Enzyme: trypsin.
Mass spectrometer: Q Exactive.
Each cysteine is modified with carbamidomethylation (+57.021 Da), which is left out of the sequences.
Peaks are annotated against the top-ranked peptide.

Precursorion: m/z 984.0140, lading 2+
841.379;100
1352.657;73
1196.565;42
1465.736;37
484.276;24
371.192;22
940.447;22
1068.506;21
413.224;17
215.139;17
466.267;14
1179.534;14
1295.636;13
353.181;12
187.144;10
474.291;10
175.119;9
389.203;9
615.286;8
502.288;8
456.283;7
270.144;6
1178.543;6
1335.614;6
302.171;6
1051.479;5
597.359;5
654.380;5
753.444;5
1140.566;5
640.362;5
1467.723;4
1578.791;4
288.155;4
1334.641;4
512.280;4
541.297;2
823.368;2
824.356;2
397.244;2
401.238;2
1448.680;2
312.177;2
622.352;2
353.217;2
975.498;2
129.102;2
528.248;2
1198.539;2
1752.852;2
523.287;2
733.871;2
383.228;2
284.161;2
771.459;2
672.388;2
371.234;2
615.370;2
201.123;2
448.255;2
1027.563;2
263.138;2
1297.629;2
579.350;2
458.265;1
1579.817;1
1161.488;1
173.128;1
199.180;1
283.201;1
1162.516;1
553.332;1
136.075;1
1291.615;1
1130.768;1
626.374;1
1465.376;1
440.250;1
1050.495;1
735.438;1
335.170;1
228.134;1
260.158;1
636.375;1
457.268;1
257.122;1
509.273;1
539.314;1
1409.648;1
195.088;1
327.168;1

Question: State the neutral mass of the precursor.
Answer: M = (m/z − 1.00728) × 2 = 1966.013 Da.

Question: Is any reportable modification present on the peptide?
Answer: No.

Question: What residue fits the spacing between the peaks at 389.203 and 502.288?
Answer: They sit 113.085 apart, and that matches leucine or isoleucine (L/I) (residue mass 113.084).

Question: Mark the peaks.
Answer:
m/z 841.379: y7
m/z 1352.657: y12
m/z 1196.565: y10
m/z 1465.736: y13
m/z 484.276: b5-18
m/z 371.192: b4-18
m/z 940.447: y8
m/z 1068.506: y9
m/z 413.224: y3
m/z 215.139: b2
m/z 1179.534: y10-17
m/z 1295.636: y11
m/z 187.144: a2
m/z 474.291: a5
m/z 175.119: y1
m/z 389.203: b4
m/z 615.286: y5
m/z 502.288: b5
m/z 270.144: internal LSS-18
m/z 1178.543: y10-18
m/z 302.171: b3
m/z 1051.479: y9-17
m/z 597.359: b6-18
m/z 654.380: b7-18
m/z 753.444: b8-18
m/z 288.155: internal LSS
m/z 1334.641: y12-18
m/z 823.368: y7-18
m/z 824.356: y7-17
m/z 401.238: internal LSSI
m/z 312.177: y2
m/z 975.498: prec-17^2
m/z 528.248: y4
m/z 284.161: b3-18
m/z 771.459: b8
m/z 672.388: b7
m/z 615.370: b6
m/z 201.123: internal LS
m/z 173.128: internal LS-28
m/z 1050.495: y9-18
m/z 228.134: internal VQ
m/z 257.122: internal QQ

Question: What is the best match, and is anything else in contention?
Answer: TLSSIIGVQQVPESDTHR
Conf.: 0.99

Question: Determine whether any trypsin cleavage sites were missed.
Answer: Missed sites: 0.

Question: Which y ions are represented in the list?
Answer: y1, y2, y3, y4, y5, y7, y8, y9, y10, y11, y12 and y13.

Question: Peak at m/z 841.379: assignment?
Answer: At m/z 841.379 the ion is y7, which denotes the last 7 residues (PESDTHR), charge 1+.